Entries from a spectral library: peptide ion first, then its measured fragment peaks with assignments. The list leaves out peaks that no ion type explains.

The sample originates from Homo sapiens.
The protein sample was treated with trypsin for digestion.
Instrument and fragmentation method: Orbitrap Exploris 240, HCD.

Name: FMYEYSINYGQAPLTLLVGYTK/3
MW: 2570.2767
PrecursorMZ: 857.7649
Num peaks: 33
120.081 17 Imm-F
129.102 7 y1-H2O
136.076 68 Imm-Y
183.150 23 internal PL-CO
186.088 13 internal GQ
211.144 9 internal PL
221.094 8 internal YG
248.162 9 y2
250.119 7 internal NY-CO
251.122 33 a2
257.125 9 internal GQA
278.114 11 internal NY
279.117 24 b2
293.116 15 internal YE
312.191 11 internal PLT
349.151 11 internal YGQ
424.153 10 internal MYE
442.180 10 b3
468.244 27 y4
538.356 7 internal PLTLL
543.830 14 y10-H2O++
552.838 20 y10++
553.335 23 y10++ isotope
567.315 22 y5
571.222 12 b4
680.400 24 y6
793.480 10 y7
894.529 35 y8
1007.612 10 y9
1048.446 11 b8
1104.662 100 y10
1175.713 23 y11
1360.778 8 y13
How sure: 99%